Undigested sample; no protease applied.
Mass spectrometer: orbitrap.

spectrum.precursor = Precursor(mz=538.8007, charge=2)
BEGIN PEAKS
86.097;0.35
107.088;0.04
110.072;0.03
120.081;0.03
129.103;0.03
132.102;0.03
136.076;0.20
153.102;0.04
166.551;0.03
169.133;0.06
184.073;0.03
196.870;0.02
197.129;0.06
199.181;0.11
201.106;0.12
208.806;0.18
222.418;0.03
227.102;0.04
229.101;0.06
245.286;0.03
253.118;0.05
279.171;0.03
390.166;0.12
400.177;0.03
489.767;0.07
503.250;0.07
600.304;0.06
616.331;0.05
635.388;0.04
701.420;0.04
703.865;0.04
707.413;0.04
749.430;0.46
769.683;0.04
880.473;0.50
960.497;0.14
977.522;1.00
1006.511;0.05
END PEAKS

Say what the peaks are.
* 977.522 = y8
* 880.473 = y7
* 749.430 = y6
* 86.097 = Imm-L/I
* 960.497 = y8-17
* 201.106 = internal PM-28
* 197.129 = b2
* 229.101 = internal PM
* 169.133 = a2
* 635.388 = y5
* 279.171 = y2
* 120.081 = Imm-F
* 132.102 = y1

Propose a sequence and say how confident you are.
VPMNSLRFL
Reliability: 0.99

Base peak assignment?
That peak, m/z 977.522, is y8: the last 8 residues (PMNSLRFL), charge 1+.